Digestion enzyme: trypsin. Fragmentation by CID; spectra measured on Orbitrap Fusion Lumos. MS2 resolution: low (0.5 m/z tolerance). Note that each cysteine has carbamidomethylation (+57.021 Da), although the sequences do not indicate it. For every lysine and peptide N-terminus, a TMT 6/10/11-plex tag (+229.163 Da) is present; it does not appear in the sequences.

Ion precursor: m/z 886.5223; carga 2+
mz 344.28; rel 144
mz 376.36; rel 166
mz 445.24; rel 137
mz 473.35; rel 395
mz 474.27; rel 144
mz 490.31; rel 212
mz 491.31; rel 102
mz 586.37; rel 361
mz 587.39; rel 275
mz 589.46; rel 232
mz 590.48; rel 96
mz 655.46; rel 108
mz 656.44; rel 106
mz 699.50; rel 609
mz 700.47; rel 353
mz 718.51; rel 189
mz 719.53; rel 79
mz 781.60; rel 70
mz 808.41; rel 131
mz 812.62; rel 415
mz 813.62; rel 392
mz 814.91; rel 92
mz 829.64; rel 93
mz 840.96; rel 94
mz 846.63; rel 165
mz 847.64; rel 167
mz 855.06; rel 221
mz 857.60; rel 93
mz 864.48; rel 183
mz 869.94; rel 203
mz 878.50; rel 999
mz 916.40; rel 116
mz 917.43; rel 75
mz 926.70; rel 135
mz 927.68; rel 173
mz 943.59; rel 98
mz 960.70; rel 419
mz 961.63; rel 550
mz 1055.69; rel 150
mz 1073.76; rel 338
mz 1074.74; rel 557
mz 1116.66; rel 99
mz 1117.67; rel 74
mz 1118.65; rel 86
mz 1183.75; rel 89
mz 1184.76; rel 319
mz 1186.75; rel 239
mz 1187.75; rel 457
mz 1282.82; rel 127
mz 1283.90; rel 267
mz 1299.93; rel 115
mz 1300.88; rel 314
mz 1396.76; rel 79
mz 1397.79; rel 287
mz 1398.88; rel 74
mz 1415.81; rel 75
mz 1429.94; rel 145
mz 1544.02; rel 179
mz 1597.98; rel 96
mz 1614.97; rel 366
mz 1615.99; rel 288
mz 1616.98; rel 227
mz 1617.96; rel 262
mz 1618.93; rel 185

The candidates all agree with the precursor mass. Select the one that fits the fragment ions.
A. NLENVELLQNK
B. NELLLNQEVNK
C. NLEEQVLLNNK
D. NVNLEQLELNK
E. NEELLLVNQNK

NELLLNQEVNK, listed as B. Counting the matched b and y ions gives 8 for A, 18 for B, 8 for C, 6 for D and 8 for E.

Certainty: 0.99
Peak assignments: 344.28 b(1), 376.36 y(1), 445.24 a(2), 473.35 b(2), 474.27 b(2) 13C, 490.31 y(2), 586.37 b(3), 589.46 y(3), 590.48 y(3) 13C, 699.50 b(4), 700.47 b(4) 13C, 718.51 y(4), 719.53 y(4) 13C, 812.62 b(5), 846.63 y(5), 878.50 precursor-NH3 2+, 926.70 b(6), 943.59 y(6)-NH3, 960.70 y(6), 1055.69 y(7)-H2O, 1073.76 y(7), 1183.75 b(8), 1186.75 y(8), 1282.82 b(9), 1299.93 y(9), 1396.76 b(10)